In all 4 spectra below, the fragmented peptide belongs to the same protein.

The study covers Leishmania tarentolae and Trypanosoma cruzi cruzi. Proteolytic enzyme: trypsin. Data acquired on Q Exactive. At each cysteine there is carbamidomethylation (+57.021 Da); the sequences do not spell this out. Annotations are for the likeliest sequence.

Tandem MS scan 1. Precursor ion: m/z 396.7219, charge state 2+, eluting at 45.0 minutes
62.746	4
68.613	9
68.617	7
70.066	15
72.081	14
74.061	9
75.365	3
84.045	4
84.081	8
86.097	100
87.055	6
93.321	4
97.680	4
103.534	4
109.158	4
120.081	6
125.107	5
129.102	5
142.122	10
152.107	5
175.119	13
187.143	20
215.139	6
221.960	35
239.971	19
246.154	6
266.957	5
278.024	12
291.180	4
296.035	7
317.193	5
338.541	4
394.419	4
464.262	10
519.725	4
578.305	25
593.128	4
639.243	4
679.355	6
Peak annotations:
y1	175.119
y2	246.154
y3	317.193
y4	464.262
y5	578.305
y6	679.355
b2	215.139
a2	187.143
immonium T	74.061
immonium L/I	86.097
immonium N	87.055
immonium F	120.081
Hits: {"LTNFAAR": 0.99}

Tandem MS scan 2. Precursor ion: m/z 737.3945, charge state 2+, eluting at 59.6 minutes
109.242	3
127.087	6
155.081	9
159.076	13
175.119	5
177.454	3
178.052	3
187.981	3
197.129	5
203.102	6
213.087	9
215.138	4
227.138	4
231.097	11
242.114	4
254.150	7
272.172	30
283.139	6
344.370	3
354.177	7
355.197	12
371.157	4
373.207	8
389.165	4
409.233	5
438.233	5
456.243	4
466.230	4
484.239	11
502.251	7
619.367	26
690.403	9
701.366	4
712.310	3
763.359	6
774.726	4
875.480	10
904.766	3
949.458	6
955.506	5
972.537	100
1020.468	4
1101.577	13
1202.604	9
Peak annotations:
y1	175.119
y2	272.172
y3	409.233
y5	619.367
y6	690.403
y8	875.480
y9	972.537
y10	1101.577
b2	159.076
b4	373.207
b5	502.251
b12	1202.604
y9-NH3	955.506
b3-H2O	254.150
b4-H2O	355.197
b5-H2O	484.239
internal-PG-CO	127.087
internal-PG	155.081
internal-LT-H2O	197.129
internal-TE-CO	203.102
internal-TE-H2O	213.087
internal-LT	215.138
internal-TE	231.097
internal-PGQ	283.139
internal-PGQA	354.177
Hits: {"TGLTEPGQAPLHPR": 0.99}

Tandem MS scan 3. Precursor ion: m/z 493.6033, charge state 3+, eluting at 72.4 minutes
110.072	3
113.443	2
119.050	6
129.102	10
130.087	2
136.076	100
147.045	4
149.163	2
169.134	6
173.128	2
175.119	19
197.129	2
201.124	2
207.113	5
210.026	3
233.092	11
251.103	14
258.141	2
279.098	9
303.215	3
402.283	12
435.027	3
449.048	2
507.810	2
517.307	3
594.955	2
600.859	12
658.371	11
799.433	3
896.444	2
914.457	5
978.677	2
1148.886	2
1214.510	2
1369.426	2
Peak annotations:
y1	175.119
y2	303.215
y3	402.283
y4	517.307
y8 2+	507.810
y10 2+	600.859
y11 2+	658.371
b2	279.098
a2	251.103
immonium Y	136.076
Hits: {"YDSVIRDIDVKR": 0.99}

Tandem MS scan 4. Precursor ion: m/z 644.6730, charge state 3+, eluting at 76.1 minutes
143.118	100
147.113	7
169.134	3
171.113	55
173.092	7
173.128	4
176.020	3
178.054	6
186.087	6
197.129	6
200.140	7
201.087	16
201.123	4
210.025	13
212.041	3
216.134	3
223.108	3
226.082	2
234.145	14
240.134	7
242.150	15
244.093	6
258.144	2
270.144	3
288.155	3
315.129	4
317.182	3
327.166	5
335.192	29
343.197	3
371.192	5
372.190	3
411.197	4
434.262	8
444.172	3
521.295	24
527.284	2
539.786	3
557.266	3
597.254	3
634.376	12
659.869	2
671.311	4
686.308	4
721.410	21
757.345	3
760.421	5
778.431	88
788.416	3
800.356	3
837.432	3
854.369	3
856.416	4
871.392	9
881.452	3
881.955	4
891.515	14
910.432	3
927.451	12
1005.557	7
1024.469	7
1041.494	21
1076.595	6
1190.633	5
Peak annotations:
y1	147.113
y2	234.145
y3	335.192
y4	434.262
y5	521.295
y6	634.376
y7	721.410
y8	778.431
y9	891.515
y10	1005.557
y11	1076.595
y12	1190.633
y13 2+	659.869
y17 2+	881.452
b2	171.113
b3	242.150
b4	371.192
b8	856.416
b9	927.451
b10	1041.494
y2-H2O	216.134
y3-H2O	317.182
y8-H2O	760.421
b6-NH3	597.254
b9-NH3	910.432
b10-NH3	1024.469
a2	143.118
a4	343.197
internal-AE-CO	173.092
internal-SL-CO	173.128
internal-NA	186.087
internal-AE	201.087
internal-SL	201.123
internal-EN-H2O	226.082
internal-EK-H2O	240.134
internal-EN	244.093
internal-EK	258.144
internal-SLS-H2O	270.144
internal-SLS	288.155
internal-AEN	315.129
internal-NEK	372.190
internal-AENE	444.172
y17 2+ iso1	881.955
Hits: {"GLAENEKNANIGSLSVTSK": 0.99}

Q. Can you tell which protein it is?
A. Treble clef zinc finger domain-containing protein (LtaPh_1803400, A0A640KEX0, Leishmania tarentolae).

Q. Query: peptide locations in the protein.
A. LTNFAAR (56-62), YDSVIRDIDVKR (63-74), GLAENEKNANIGSLSVTSK (150-168), TGLTEPGQAPLHPR (190-203).

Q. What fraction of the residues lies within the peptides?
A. The peptides cover 52 of the 259 residues, i.e. 20%.